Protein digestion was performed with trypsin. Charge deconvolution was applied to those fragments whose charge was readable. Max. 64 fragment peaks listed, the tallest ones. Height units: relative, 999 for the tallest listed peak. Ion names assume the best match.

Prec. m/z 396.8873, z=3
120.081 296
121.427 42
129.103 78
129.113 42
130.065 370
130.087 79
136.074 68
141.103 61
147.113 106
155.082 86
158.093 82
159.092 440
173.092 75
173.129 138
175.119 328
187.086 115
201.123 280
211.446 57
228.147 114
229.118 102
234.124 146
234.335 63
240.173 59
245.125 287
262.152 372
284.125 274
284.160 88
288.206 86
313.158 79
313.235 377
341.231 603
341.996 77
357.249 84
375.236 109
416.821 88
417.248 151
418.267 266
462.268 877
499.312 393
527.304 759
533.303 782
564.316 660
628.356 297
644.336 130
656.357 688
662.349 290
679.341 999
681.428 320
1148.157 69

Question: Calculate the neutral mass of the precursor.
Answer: The calculation (m/z − 1.00728) × 3 returns 1187.640 Da.

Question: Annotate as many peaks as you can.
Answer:
y_1: 175.119
y_2: 262.152
y_3: 375.236
y_4: 462.268
y_5: 533.303
y_6: 662.349
b_2: 228.147
b_3: 341.231
b_5: 656.357
y_1-NH3: 158.093
y_2-NH3: 245.125
y_6-H2O: 644.336
a_1: 129.113
a_3: 313.235
a_5: 628.356
int SI-CO: 173.129
int SI: 201.123
W immonium: 159.092

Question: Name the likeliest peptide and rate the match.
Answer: RAIWEASISR (prob. 99%)

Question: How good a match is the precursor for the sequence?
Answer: Theoretical m/z = 396.8876, thus error = -0.9 ppm.

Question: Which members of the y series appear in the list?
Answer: y1, y2, y3, y4, y5 and y6.